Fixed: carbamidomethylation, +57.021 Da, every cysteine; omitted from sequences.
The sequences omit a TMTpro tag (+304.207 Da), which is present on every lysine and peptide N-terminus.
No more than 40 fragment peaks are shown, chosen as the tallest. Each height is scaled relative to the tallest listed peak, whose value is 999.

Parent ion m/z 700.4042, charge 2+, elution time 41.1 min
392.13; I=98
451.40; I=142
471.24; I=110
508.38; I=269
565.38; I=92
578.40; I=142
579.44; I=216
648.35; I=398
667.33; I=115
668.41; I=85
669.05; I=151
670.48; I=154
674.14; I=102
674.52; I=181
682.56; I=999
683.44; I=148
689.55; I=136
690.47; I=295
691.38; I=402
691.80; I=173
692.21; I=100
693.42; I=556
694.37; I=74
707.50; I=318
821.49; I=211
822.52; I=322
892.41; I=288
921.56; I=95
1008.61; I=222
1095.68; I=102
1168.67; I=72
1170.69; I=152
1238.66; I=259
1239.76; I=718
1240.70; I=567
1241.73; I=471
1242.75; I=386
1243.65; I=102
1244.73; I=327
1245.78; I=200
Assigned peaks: y1 451.40 | y2 508.38 | b3 578.40 | y3 579.44 | y4-NH3 690.47 | parent-H2O++ 691.38 | b4 693.42 | b4 13C 694.37 | y4 707.50 | b5 821.49 | y5 822.52 | b6 892.41 | y6 921.56 | y7 1008.61
Sequence: SSVDQAGK (99%)
Modifications: only the fixed ones
Precursor mass error: -1.8 ppm
Intensity explained: 36%
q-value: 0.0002
Source protein: U3 small nucleolar ribonucleoprotein protein MPP10 (MPHOSPH10, O00566)
Observed mass: 1398.794 Da
Order not fixed by the main ion series: none

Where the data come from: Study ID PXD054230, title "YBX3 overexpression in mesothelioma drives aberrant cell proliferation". The origin of the sample is Homo sapiens. Recorded for this sample: material: cultured cells; extract: OOPS interface (RNA-bound proteins); mixed conditions: mesothelioma patient-derived cell lines 7T, 8T, 13T and healthy primary control cells. The digesting enzyme was trypsin. Fragmentation: CID; instrument: Orbitrap Fusion Lumos. The fragment scans are low resolution (about ±0.5 m/z).